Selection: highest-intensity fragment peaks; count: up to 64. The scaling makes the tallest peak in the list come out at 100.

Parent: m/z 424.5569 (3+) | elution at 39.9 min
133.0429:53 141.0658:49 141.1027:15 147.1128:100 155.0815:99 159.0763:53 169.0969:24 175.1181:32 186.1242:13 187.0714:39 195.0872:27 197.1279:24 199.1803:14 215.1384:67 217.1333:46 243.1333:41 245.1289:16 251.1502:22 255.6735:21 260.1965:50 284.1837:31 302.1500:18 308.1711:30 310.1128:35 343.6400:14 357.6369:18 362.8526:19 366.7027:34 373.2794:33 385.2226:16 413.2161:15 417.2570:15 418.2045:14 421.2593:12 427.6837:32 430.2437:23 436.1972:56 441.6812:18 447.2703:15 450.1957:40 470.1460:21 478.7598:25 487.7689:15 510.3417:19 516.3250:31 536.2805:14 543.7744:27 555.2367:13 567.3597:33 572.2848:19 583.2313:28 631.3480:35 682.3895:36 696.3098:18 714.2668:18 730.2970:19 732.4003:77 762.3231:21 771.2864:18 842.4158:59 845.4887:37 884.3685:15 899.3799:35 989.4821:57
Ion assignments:
147.1128: y1
260.1965: y2
373.2794: y3
510.3417: y4
255.6735: y4^2+
567.3597: y5
284.1837: y5^2+
682.3895: y6
842.4158: y7
989.4821: y8
543.7744: y9^2+
362.8526: y9^3+
572.2848: y10^2+
186.1242: b2
430.2437: b4
762.3231: b7
899.3799: b8
450.1957: b8^2+
169.0969: b2-NH3
413.2161: b4-NH3
441.6812: b8-NH3^2+
302.1500: internal GPF
308.1711: internal GHL
310.1128: internal DGH
470.1460: internal C[Carbamidomethyl]DGH
714.2668: internal PFC[Carbamidomethyl]DGH
133.0429: Imm-C(cam)
Proposed sequence: KGPFC[Carbamidomethyl]DGHLLK (99%)
Calculated mass: 1270.6492 Da
Backbone bonds with an ion: 10 of 10
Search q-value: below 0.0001
Source protein: Small ribosomal subunit protein uS19 (rpsS, Q1LI41)
Protein positions: 7-17
Organism: Cupriavidus metallidurans
Observed mass: 1270.649 Da
Stretches of unproven order: none

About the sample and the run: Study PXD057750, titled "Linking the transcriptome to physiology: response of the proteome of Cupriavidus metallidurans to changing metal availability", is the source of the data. Derived from Cupriavidus metallidurans CH34. The sample: medium: Tris-buffered mineral salt medium with sodium gluconate. Protease for the digest: trypsin. MS2 spectra: HCD, acquired on Orbitrap Exploris 480.